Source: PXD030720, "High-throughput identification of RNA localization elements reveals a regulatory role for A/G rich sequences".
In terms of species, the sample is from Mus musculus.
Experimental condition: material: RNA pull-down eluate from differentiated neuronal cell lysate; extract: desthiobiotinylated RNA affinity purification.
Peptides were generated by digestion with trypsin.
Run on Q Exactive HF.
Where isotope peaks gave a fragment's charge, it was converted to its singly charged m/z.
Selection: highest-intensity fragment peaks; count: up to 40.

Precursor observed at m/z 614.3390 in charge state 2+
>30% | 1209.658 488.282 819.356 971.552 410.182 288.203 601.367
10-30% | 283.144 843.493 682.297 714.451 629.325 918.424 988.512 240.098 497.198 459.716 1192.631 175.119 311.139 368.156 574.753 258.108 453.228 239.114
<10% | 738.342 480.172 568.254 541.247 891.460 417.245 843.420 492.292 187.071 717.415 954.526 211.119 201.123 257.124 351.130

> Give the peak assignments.
y1 at 175.119, y2 at 288.203, y3 at 417.245, y4 at 488.282, y5 at 601.367, y6 at 714.451, y7 at 843.493, y8 at 971.552, b2 at 257.124, y8-NH3 at 954.526, b2-H2O at 239.114, b2-NH3 at 240.098, b3-NH3 at 368.156, b4-NH3 at 497.198

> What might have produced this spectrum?
QQQELIAELR, probability 0.99

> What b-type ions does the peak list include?
b2.

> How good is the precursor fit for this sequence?
Theoretical m/z = 614.3382, thus error = +1.3 ppm.

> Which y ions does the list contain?
y1, y2, y3, y4, y5, y6, y7 and y8.